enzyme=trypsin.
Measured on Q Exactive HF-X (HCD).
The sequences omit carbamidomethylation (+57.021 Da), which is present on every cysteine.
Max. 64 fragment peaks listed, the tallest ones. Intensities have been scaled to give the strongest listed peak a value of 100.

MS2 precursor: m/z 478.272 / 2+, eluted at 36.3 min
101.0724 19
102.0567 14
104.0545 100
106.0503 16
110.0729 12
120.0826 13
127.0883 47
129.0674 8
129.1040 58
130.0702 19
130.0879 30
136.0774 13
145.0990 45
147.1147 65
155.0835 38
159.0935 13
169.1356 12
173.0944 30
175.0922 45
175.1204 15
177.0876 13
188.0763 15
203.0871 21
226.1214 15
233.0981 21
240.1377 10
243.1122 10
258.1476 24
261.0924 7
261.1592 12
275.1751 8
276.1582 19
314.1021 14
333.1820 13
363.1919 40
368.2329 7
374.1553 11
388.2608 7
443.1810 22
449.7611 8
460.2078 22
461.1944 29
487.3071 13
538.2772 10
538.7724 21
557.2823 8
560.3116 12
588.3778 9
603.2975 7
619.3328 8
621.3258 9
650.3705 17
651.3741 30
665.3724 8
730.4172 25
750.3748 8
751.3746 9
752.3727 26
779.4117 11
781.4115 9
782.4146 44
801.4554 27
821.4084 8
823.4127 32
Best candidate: GPAGIDALNK
How sure: confident, 99%
PTMs: none
Molecular formula: C41H70N12O14
Theoretical neutral mass: 954.5134 Da
Share of listed intensity explained: 26%
Bond coverage: 6 of 9
Precursor neutral mass: 954.529 Da
Stretches of unproven order: G4-I5, D6-L8
Ion assignments:
a2 127.09
y1-H2O 129.10
y1-NH3 130.09
y1 147.11
b2 155.08
b3 226.12
y2 261.16
y9++ 449.76
y5 560.31
y7 730.42
y8 801.46